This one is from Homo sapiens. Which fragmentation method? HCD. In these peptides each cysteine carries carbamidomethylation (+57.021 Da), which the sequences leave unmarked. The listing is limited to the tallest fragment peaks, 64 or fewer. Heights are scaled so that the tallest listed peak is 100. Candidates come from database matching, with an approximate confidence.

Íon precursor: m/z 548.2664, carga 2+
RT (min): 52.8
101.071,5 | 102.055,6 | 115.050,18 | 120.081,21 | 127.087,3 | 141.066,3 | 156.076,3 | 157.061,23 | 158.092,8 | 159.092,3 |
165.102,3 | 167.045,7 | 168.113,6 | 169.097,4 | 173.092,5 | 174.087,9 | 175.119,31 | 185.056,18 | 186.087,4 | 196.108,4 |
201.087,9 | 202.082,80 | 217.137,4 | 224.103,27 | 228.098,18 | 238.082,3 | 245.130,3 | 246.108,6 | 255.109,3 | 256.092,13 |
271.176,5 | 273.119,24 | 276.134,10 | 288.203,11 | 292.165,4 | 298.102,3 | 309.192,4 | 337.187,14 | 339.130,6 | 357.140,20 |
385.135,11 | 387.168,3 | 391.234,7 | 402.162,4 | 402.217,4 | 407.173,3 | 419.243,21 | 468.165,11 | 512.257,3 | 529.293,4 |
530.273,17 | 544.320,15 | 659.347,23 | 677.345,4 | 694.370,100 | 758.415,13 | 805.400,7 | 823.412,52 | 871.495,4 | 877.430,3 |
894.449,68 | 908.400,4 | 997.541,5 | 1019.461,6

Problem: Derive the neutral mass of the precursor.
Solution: By the relation M = (m/z − 1.00728) × 2, M is 1094.518 Da.

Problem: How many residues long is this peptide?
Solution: 9 amino acid residues.

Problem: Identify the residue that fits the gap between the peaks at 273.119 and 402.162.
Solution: The separation is 129.043, consistent with glutamate (E) at residue mass 129.043.

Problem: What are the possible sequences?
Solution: SNAEFQMLR
Chance of being right: 99%

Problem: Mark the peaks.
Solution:
Imm-Q	101.07
Imm-E	102.06
Imm-F	120.08
y1-NH3	158.09
int. AE-CO	173.09
a2	174.09
y1	175.12
b2-NH3	185.06
int. NA	186.09
int. AE	201.09
b2	202.08
int. ML-CO	217.14
int. ML	245.13
b3-H2O	255.11
b3-NH3	256.09
y2-NH3	271.18
b3	273.12
int. FQ	276.13
y2	288.20
b4-NH3	385.14
b4	402.16
y3-NH3	402.22
int. FQM	407.17
y3	419.24
y4-H2O	529.29
y4-NH3	530.27
y5-NH3	677.35
y5	694.37
y6-H2O	805.40
y6	823.41
y7-NH3	877.43
y7	894.45

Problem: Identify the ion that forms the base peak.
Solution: The m/z 694.370 peak is y5, meaning the last 5 residues (FQMLR), charge 1+.

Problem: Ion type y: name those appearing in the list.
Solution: y1, y2, y3, y5, y6 and y7.